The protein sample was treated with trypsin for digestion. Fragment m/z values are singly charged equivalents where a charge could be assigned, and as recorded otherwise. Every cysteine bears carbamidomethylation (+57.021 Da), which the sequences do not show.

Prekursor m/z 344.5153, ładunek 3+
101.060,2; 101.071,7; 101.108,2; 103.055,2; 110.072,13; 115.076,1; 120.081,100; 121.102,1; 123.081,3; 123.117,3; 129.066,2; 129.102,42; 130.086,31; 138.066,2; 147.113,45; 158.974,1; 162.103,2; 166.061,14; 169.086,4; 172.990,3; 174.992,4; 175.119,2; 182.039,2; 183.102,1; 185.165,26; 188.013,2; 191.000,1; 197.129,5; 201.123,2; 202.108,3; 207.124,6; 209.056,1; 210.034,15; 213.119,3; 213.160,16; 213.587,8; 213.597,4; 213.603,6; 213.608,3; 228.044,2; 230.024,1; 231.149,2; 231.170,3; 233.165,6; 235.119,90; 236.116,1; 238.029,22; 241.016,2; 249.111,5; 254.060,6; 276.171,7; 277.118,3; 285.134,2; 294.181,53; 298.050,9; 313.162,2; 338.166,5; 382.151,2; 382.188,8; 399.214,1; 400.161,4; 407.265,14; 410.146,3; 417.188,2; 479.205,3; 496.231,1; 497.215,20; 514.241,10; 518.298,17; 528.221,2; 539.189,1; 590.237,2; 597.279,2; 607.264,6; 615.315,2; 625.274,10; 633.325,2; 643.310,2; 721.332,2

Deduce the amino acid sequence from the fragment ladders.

Precursor at m/z 344.5153 and 3+, hence neutral mass 1030.524 Da.

Series: y; read from: C-terminus; start: water plus a proton (19.018):
y1 147.113: +128.095 = K
y2 294.181: +147.068 = F
y3 407.265: +113.084 = L/I
Last y ion to MH+: 624.27 = unidentified residues

b series from the N-terminal end, starting value H+ (1.007):
b2 235.119: +234.112 = possibly A + Y, or F + S, or H + P
b3 382.188: +147.069 = F
b4 497.215: +115.027 = D
b5 625.274: +128.059 = Q
MH+ - H2O - last b ion: 388.25 = unidentified residues

Result: [gap 234.112]FDQLFK, incomplete where a mass is shown. Each L may be isoleucine.

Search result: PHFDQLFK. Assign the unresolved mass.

Gap 234.112 -> PH (234.112)
Total: 1030.524 Da calculated, 1030.524 Da from the precursor.

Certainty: firm, 99%
Fragment annotation: 101.071 is immonium Q | 101.108 is immonium K | 110.072 is immonium H | 120.081 is immonium F | 129.102 is y_1-H2O | 130.086 is y_1-NH3 | 147.113 is y_1 | 207.124 is a_2 | 235.119 is b_2 | 249.111 is b_4++ | 276.171 is y_2-H2O | 285.134 is internal HF | 294.181 is y_2 | 382.188 is b_3 | 399.214 is y_6++ | 400.161 is internal HFD | 407.265 is y_3 | 479.205 is b_4-H2O | 497.215 is b_4 | 518.298 is y_4-NH3 | 528.221 is internal HFDQ | 597.279 is a_5 | 607.264 is b_5-H2O | 625.274 is b_5 | 633.325 is y_5-NH3 | 721.332 is b_6-NH3